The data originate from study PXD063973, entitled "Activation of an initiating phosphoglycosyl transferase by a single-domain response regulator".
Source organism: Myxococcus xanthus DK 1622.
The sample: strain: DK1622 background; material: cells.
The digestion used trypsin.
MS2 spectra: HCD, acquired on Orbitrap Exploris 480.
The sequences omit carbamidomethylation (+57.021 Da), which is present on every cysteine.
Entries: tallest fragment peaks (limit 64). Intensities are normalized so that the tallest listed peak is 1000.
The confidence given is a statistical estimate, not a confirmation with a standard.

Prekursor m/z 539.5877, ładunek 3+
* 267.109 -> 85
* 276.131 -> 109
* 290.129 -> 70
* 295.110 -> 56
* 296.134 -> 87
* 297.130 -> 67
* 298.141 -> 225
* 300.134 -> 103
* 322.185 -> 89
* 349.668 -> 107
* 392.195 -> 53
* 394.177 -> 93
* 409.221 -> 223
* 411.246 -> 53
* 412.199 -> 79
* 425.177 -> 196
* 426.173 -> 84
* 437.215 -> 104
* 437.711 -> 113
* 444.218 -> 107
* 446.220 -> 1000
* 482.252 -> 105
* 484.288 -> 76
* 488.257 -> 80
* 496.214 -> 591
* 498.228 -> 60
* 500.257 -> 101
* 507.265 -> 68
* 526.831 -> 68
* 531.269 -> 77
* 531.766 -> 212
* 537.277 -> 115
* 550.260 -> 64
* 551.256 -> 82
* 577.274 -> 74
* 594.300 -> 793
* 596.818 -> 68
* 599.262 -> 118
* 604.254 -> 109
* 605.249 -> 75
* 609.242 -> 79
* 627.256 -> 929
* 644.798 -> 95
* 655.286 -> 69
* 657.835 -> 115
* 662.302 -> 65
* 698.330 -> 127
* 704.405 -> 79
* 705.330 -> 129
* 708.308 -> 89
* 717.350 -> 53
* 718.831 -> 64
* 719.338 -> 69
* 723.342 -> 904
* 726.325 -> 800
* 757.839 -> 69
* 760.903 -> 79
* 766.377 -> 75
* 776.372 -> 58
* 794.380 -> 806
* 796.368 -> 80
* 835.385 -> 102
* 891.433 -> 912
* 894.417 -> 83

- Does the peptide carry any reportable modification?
  Negative.

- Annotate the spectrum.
  internal HE (267.11); b3 (296.13); internal PAE (298.14); y2 (322.19); y3-NH3 (392.20); y3 (409.22); b8 2+ (412.20); b4 (425.18); y8-H2O 2+ (437.22); y8-NH3 2+ (437.71); y8 2+ (446.22); b5 (496.21); y4 (537.28); y5-NH3 (577.27); y5 (594.30); a6 (599.26); b6-H2O (609.24); b6 (627.26); a7 (698.33); y6-H2O (705.33); b7-H2O (708.31); y6 (723.34); b7 (726.33); y7-H2O (776.37); y7 (794.38); y8 (891.43); b9 (894.42)

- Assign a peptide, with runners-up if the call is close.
  ASHEAMVPAEGQSFR
Confidence: confident

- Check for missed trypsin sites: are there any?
  No.

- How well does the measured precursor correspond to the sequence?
  Calculation gives m/z 539.5877, hence an error of 0.0 ppm.

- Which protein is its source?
  Polyketide synthase type I (MXAN_4526, Q1D3S9), residues 1449 to 1463.